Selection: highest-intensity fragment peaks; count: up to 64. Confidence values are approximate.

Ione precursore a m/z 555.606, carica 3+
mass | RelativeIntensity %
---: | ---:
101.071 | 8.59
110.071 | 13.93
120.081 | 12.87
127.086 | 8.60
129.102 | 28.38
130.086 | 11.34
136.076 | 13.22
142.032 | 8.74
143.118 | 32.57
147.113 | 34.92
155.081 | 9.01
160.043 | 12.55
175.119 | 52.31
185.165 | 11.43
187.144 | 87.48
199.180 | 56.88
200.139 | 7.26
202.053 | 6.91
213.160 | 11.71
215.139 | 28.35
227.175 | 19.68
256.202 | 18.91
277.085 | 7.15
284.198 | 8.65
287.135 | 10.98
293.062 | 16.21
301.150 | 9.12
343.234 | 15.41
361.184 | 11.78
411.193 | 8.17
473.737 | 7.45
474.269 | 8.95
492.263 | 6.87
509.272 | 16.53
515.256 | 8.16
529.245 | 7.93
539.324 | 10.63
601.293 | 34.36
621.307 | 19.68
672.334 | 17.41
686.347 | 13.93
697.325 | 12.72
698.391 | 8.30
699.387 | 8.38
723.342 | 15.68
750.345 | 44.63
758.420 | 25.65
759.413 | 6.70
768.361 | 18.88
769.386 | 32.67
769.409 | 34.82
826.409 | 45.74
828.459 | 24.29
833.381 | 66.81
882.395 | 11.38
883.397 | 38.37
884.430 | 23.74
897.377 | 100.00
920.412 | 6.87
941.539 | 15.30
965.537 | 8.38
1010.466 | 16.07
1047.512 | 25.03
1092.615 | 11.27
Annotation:
- 110.071: imm. H
- 120.081: imm. F
- 129.102: y1-18
- 130.086: y1-17
- 136.076: imm. Y
- 147.113: y1
- 411.193: b9-18^2
- 509.272: y5
- 672.334: y6
- 697.325: b7
- 750.345: b8-18
- 768.361: b8
- 769.386: y7
- 826.409: y8
Proposed sequence: VTHASSNAAGPYSGAFK
Estimated probability: 0.90
Alternative assignments: nothing close
Modifications: none | Explained intensity: 23% | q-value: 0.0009 | Observed mass: 1663.796 Da

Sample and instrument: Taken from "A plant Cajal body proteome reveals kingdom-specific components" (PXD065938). The sample derives from Nicotiana benthamiana. Experimental condition: material: leaf nuclear fractions and isolated Cajal bodies; extract: fluorescence-activated sorted nuclei and particles, crosslink reversed; method: label-free, Orbitrap Exploris 480, top20 HCD; pooled peak list. The digesting enzyme was trypsin. These are deconvoluted peaks, so an ion of higher charge, the precursor included, can appear at its 1+ m/z.